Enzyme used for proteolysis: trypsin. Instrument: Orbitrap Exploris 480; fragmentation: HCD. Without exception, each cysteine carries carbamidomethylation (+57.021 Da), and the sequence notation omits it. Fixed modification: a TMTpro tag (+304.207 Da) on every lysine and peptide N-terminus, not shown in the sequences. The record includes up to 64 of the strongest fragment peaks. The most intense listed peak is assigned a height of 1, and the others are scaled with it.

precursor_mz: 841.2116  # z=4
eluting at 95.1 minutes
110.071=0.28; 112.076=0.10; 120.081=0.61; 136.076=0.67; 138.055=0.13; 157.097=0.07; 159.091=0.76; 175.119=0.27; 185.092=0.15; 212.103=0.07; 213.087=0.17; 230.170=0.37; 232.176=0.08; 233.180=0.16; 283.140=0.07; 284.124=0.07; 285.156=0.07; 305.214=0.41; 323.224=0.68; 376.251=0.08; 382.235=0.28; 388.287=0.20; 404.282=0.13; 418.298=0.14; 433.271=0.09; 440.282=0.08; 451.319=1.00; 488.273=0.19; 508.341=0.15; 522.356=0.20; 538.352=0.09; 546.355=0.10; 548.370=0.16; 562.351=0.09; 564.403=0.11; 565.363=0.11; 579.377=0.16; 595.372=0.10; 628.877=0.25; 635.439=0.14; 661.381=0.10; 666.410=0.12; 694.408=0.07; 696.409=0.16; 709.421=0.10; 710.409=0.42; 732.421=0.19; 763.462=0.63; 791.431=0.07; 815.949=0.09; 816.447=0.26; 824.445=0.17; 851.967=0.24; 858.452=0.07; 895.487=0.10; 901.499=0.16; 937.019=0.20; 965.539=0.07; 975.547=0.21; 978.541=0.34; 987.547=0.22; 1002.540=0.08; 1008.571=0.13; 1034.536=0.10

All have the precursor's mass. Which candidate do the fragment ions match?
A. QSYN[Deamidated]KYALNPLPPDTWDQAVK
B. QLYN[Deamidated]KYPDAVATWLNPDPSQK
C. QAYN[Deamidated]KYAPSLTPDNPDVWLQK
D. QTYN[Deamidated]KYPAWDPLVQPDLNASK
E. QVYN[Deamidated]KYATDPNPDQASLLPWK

B. Matches (b and y ions) = 2 for A, 18 for B, 3 for C, 3 for D and 3 for E.

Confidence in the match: 0.99
Matched peaks: {"Imm-Y": 136.076, "internal PS-CO": 157.097, "Imm-W": 159.091, "internal PS": 185.092, "internal NP": 212.103, "internal PD": 213.087, "internal PDA": 284.124, "cleaved tag": 305.214, "y(4)^2": 382.235, "b(1)": 433.271, "y(1)": 451.319, "y(6)^2": 488.273, "b(2)": 546.355, "y(2)-NH3": 562.351, "y(2)": 579.377, "b(5)^2": 628.877, "y(3)": 666.410, "b(3)": 709.421, "b(6)^2": 710.409, "y(4)": 763.462, "b(8)^2": 816.447, "b(4)": 824.445, "b(9)^2": 851.967, "b(10)^2": 901.499, "b(11)^2": 937.019, "y(6)": 975.547, "b(12)-H2O^2": 978.541, "b(12)^2": 987.547}